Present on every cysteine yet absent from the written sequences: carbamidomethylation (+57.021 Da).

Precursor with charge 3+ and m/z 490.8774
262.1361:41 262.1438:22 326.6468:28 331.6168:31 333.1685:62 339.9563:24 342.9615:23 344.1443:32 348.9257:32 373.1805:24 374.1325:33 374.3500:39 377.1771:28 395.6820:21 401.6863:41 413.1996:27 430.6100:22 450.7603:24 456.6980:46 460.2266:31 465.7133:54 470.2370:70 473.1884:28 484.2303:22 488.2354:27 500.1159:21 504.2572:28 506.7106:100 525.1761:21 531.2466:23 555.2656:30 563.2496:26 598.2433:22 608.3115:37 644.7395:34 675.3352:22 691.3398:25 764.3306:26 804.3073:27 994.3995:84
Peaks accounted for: y2 (262.1361) | y4 (470.2370) | y8++ (506.7106) | y9++ (563.2496) | y8-H2O (994.3995)
Top candidate: EESIEEM[Oxidation]HHADK [good]
Elemental formula: C59H91N17O25S
Matched intensity: 24%
Bonds covered: 4 of 11
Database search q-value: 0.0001
Order taken from the database: E1-S3, E5-H8, H9-A10, D11-K12

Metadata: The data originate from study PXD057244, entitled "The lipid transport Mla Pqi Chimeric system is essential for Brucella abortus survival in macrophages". The sample comes from Brucella abortus. Cells lysed with DDM buffer and sonicated; avidin blocking; MpcA-StrepTag affinity purification on MagStrep XT beads; FASP tryptic digestion; LC-MS/MS on a timsTOF Pro. Digestion enzyme: trypsin. Acquisition was done on timsTOF Pro.